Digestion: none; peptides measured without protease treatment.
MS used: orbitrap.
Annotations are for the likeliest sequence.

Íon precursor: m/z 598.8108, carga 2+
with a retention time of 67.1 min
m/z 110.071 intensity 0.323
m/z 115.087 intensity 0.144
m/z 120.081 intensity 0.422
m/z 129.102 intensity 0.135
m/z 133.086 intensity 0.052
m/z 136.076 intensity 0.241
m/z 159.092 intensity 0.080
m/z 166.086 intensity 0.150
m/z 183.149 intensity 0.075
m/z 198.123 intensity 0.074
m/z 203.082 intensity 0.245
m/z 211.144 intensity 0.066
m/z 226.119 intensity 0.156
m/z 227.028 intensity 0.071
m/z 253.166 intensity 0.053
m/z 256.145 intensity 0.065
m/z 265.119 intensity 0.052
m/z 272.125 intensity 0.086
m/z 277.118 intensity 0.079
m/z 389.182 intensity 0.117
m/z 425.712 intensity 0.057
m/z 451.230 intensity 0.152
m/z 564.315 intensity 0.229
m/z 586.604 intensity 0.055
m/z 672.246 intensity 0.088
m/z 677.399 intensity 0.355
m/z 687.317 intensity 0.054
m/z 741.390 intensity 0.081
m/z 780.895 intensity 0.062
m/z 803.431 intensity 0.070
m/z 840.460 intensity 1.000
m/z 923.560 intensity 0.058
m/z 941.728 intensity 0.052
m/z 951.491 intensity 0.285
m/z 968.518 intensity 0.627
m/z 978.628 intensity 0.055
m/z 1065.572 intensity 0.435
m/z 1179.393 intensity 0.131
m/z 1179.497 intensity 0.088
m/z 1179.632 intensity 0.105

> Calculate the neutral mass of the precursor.
1195.607 Da, found by subtracting 1.00728 from the m/z and multiplying the difference by 2.

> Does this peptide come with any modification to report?
No modification to report.

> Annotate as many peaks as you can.
y1 +F (166.086), y3 +RE (451.230), y4 +L (564.315), y5 +I (677.399), y6 +Y (840.460), y7 +Q (968.518), y8 +P (1065.572), y2-H2O (277.118), y7-NH3 (951.491), internal PQ-CO (198.123), internal PQ (226.119), internal PQY (389.182), immonium F (120.081), immonium Y (136.076)

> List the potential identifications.
MPQYILREF (prob. 99%)